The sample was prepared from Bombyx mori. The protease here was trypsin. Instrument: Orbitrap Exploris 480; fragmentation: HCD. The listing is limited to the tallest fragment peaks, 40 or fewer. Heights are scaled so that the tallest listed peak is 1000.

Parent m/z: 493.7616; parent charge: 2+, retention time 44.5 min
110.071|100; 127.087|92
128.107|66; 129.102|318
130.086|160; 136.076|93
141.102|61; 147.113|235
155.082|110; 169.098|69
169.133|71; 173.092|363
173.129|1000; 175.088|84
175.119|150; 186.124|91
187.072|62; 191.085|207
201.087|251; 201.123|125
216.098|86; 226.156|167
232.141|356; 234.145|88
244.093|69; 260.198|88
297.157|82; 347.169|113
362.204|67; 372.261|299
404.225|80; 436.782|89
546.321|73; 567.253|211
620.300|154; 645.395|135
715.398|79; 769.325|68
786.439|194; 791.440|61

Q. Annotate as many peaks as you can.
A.
mz,ion
129.10,y(1)-H2O
130.09,y(1)-NH3
147.11,y(1)
173.09,a(2)
201.09,b(2)
372.26,y(3)
715.40,y(6)
786.44,y(7)

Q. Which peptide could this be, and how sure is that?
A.
#1 AEADIDPKK: confident, 98%

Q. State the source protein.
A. Apolipophorins (A0A8R2AHC4), residues 1266 to 1274 (not unique: other genes encoding it, 2).

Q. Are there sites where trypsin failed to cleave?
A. It contains 1, located after K8.